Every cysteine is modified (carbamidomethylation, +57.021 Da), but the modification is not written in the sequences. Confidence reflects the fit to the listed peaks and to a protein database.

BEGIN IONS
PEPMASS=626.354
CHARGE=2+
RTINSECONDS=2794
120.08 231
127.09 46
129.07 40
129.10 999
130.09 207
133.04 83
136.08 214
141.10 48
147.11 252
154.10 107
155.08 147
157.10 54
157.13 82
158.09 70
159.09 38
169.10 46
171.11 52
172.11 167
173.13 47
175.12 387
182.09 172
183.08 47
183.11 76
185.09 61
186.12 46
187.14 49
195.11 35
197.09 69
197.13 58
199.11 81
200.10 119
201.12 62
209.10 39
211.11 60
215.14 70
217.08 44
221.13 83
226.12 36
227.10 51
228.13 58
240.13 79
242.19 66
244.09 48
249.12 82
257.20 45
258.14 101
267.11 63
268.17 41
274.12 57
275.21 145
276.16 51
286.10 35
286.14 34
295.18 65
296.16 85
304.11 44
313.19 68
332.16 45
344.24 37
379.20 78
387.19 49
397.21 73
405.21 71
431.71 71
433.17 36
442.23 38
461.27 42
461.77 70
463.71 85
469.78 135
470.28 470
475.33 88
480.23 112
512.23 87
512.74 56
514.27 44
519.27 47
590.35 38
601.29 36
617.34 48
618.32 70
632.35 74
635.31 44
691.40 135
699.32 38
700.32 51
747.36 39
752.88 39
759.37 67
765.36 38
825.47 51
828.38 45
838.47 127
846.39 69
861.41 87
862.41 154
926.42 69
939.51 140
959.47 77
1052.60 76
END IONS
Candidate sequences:
* QALTFTDSLKK: 0.99
Modifications: none; Chemical formula: C56H94N14O18; Calculated mass: 1250.6871 Da; Bond coverage: 8 of 10; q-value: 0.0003; From protein: Conserved domain protein (TDE_1919, Q73LE6); Species: Treponema denticola; Measured neutral mass: 1250.693 Da
Interpreted peaks:
- y1-H2O, 129.10
- y1, 147.11
- immonium F, 120.08
- y1-NH3, 130.09
- b2-H2O, 182.09
- a2, 172.11
- y2, 275.21
- y8, 939.51
- y6, 691.40
- y7, 838.47
- b2, 200.10
- y4, 475.33
- b3-NH3, 296.16
- y9, 1052.60
- b4-NH3, 397.21
- b8-H2O, 846.39
- b3, 313.19
- b7-H2O, 759.37
- b3-H2O, 295.18
- b2-NH3, 183.08
- y2-H2O, 257.20
- int. TDS, 304.11
- y5, 590.35
- int. TDS-H2O, 286.10

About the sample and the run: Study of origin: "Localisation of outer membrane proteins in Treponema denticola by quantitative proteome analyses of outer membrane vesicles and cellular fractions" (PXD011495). Material from Treponema denticola ATCC 35405 was analysed. Conditions of this sample: strain: ATCC 35405. Proteins were subjected to digestion with trypsin. Note that the data were acquired on Q Exactive with HCD fragmentation.